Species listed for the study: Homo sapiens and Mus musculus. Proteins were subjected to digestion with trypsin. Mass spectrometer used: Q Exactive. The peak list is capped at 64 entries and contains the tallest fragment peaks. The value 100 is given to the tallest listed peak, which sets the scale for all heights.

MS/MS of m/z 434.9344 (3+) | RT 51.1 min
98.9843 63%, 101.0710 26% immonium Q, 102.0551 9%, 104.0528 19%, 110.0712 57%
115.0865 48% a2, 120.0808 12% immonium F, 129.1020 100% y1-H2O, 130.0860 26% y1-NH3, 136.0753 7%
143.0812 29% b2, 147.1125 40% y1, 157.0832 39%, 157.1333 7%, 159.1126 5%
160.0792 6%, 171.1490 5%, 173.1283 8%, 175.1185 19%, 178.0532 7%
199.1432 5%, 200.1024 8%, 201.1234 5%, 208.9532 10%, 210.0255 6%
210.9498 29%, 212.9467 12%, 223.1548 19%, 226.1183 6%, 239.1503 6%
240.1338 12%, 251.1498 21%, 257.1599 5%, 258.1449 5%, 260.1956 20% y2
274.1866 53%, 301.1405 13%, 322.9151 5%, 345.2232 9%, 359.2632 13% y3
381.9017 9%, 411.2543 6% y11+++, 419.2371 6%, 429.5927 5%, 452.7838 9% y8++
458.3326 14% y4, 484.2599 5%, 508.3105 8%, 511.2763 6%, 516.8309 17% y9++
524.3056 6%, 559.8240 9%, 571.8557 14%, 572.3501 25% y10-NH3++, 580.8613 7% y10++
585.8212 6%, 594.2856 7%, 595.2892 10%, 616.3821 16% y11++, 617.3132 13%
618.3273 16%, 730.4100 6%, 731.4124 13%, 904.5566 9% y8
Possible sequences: {"AAQKGFNKVVLK": 0.99}
PTMs: none | Elemental formula: C60H103N17O15 | Calculated mass: 1301.7820 Da | Precursor error: -0.4 ppm | Cleavages seen: 8 of 11 | Protein match: DNA-dependent protein kinase catalytic subunit (PRKDC, P78527) | Protein's organism: Homo sapiens | Precursor neutral mass: 1301.781 Da | Stretches of unproven order: G5-K8